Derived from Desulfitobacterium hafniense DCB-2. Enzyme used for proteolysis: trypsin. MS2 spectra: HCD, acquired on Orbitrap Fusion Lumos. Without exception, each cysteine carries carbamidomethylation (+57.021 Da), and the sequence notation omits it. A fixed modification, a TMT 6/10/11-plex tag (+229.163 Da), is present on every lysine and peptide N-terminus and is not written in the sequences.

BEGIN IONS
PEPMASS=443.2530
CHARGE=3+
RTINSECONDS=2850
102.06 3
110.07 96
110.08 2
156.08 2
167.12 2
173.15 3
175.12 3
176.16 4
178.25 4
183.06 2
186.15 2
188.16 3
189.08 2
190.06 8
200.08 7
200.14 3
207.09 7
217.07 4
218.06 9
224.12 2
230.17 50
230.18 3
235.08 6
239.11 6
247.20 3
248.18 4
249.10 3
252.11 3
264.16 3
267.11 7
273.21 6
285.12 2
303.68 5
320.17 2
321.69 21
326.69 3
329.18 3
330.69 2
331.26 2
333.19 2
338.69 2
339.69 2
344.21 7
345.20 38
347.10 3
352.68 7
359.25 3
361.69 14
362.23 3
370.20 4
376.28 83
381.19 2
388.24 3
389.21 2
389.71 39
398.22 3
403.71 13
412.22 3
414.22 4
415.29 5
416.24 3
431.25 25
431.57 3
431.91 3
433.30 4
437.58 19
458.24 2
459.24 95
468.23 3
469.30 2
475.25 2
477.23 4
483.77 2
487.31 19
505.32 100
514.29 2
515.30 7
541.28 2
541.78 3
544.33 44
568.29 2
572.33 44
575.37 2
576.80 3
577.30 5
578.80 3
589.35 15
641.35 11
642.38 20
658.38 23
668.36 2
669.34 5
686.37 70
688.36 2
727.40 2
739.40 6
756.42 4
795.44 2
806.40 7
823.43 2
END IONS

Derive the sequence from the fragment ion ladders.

For the precursor at m/z 443.2530 in charge state 3+, the neutral mass is 1326.737 Da.

y series, C-terminal residue first, counted from water plus a proton (19.018):
y1 376.28: +357.26 = K(+229.16)
y2 505.32: +129.04 = E
y3 642.38: +137.06 = H
y4 756.42: +114.04 = N
Last y ion to whole peptide (MH+): 571.32 = a gap (could be R + W, after taking off the terminal +229.16, in either order)

In the b series, reading runs from the N-terminus and begins at a proton (1.007):
b1 345.20: +344.19 = D with the terminal +229.16
b2 459.24: +114.04 = N
b3 572.33: +113.09 = L/I
b4 686.37: +114.04 = N
b5 823.43: +137.06 = H
From the last b ion to the whole peptide (MH+, less water): 486.30 = a gap (could be E + K(+229.16), in either order)

With a calculated mass of 1326.730 Da, DNLNHEK is the matched peptide. These steps cannot tell L from I.

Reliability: 99%
Matched peaks: immonium E at 102.06, immonium H at 110.07, NH-28 internal at 224.12, intact tag at 230.17, HE-28 internal at 239.11, HE-18 internal at 249.10, NH internal at 252.11, HE internal at 267.11, y3^2 at 321.69, b1 at 345.20, y1-17 at 359.25, y4-17^2 at 370.20, y1 at 376.28, b5-17^2 at 403.71, b5^2 at 412.22, a2 at 431.25, precursor-17^3 at 437.58, b2 at 459.24, b6-17^2 at 468.23, y6-17^2 at 483.77, y2-18 at 487.31, y2 at 505.32, a3 at 544.33, b3 at 572.33, y3 at 642.38, a4 at 658.38, b4-18 at 668.36, b4-17 at 669.34, b4 at 686.37, y4-17 at 739.40, y4 at 756.42, a5 at 795.44, b5-17 at 806.40, b5 at 823.43